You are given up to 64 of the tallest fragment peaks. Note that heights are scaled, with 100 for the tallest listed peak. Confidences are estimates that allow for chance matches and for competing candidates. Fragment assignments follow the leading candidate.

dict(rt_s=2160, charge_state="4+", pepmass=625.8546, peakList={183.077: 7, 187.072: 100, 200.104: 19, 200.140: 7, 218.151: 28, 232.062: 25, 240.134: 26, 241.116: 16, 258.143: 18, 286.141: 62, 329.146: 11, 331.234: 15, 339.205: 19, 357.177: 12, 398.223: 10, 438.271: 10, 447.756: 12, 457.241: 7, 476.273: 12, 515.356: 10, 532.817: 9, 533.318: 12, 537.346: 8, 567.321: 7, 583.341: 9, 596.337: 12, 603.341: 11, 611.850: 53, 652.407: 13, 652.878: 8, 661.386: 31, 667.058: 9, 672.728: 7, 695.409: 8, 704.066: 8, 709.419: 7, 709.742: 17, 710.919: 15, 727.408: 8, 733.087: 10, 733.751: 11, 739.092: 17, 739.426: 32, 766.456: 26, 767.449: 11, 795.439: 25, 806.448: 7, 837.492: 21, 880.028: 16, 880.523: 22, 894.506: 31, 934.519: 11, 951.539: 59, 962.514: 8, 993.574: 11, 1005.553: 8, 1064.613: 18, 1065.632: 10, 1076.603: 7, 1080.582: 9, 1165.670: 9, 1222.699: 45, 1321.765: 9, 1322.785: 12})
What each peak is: 218.151 -> y(2) +AK | 331.234 -> y(3) +L | 515.356 -> y(5) +AL | 652.407 -> y(6) +H | 766.456 -> y(7) +N | 837.492 -> y(8) +A | 951.539 -> y(9) +N | 476.273 -> y(9)^2 | 1064.613 -> y(10) +I | 532.817 -> y(10)^2 | 1165.670 -> y(11) +T | 583.341 -> y(11)^2 | 1222.699 -> y(12) +G | 611.850 -> y(12)^2 | 1321.765 -> y(13) +V | 661.386 -> y(13)^2 | 710.919 -> y(14)^2 +V | 880.028 -> y(17)^2 +PLQ | 672.728 -> y(19)^3 +EK | 739.092 -> y(21)^3 +AQ | 187.072 -> b(2) +DA | 286.141 -> b(3) +V | 357.177 -> b(4) +A | 1080.582 -> b(10) | 200.140 -> y(2)-18 | 934.519 -> y(9)-17 | 603.341 -> y(12)-17^2 | 652.878 -> y(13)-17^2 | 258.143 -> a(3) | 200.104 -> int. AQ | 329.146 -> int. AQE | 339.205 -> int. PLQ | 438.271 -> int. PLQV | 457.241 -> int. AQEK | 533.318 -> y(10)^2+i | 739.426 -> y(21)^3+i | 880.523 -> y(17)^2+i
ID: DAVAQEKPLQVVGTINANHALLAK, 99%
PTMs: none | Elemental formula: C110H186N32O34 | Monoisotopic mass: 2499.3809 Da | Precursor mass error: +3.3 ppm | Intensity explained: 70% | Observed mass: 2499.389 Da | Stretches of unproven order: D1-A2, E6-K7, P8-Q10, A20-L21, A23-K24

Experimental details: Digestion of the proteins employed trypsin. The mass spectrometer used was Q Exactive HF, with HCD as the fragmentation method.